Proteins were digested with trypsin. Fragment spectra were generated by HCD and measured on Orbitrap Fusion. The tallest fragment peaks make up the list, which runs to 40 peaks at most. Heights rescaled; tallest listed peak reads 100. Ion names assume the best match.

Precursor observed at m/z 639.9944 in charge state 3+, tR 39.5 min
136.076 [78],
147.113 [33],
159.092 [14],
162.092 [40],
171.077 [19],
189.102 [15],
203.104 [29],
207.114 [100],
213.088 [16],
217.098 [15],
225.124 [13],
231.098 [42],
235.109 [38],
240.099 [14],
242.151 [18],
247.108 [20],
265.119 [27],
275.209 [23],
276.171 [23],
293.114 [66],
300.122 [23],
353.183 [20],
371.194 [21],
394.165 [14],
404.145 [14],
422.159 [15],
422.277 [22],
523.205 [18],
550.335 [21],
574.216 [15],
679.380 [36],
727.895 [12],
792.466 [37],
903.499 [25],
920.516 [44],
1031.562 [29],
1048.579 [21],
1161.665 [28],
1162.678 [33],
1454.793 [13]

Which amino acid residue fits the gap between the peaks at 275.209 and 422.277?
The match is phenylalanine (F): gap 147.068, residue mass 147.068.

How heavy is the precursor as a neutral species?
Evaluating 3 × (m/z − 1.00728) gives 1916.961 Da.

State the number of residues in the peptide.
The peptide is 15 residues long.

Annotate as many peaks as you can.
mz,ion
147.113,y1 +K
275.209,y2 +K
422.277,y3 +F
550.335,y4 +Q
679.380,y5 +E
792.466,y6 +L
920.516,y7 +Q
1048.579,y8 +Q
1161.665,y9 +L
235.109,b2 +FS
903.499,y7-NH3
1031.562,y8-NH3
217.098,b2-H2O
207.114,a2
203.104,internal-TE-CO
213.088,internal-TE-H2O
231.098,internal-TE
242.151,internal-LQ
265.119,internal-EY-CO
276.171,internal-FK
293.114,internal-EY
353.183,internal-ELQ-H2O
371.194,internal-ELQ
394.165,internal-TEY
404.145,internal-EYE-H2O
422.159,internal-EYE
523.205,internal-TEYE
136.076,Y immonium
1162.678,y9+i

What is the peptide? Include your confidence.
FSTEYELQQLEQFKK 99%